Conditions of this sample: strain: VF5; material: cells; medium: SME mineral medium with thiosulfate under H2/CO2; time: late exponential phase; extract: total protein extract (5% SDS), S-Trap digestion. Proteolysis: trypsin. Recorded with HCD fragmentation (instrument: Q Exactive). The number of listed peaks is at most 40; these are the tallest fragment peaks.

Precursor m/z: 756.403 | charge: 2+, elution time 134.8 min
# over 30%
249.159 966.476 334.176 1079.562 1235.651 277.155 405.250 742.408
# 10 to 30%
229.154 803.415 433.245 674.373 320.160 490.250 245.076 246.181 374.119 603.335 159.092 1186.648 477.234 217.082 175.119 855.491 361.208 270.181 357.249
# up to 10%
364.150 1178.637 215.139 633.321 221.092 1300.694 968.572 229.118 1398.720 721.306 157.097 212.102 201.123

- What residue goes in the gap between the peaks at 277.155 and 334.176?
  Here the gap is 57.021, a match for glycine (G) with its residue mass of 57.021.

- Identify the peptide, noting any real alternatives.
    LYGVIYEAIEDVK (0.99)

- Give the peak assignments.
  y2 at 246.181, y3 at 361.208, y4 at 490.250, y5 at 603.335, y6 at 674.373, y7 at 803.415, y8 at 966.476, y9 at 1079.562, y10 at 1178.637, y11 at 1235.651, y12 at 1398.720, b2 at 277.155, b3 at 334.176, b4 at 433.245, y2-NH3 at 229.154, a2 at 249.159, a4 at 405.250, internal-GV at 157.097, internal-ED-CO at 217.082, internal-YG at 221.092, internal-ED at 245.076, internal-GVI at 270.181, internal-YGV at 320.160, internal-YEA at 364.150, internal-IYEA at 477.234
Looks chimeric with: IPNSMLIPLDELR (2+, m/z 755.92): y1 at 175.119, y6 at 742.408, y7 at 855.491, y8 at 968.572, y10 at 1186.648, y11 at 1300.694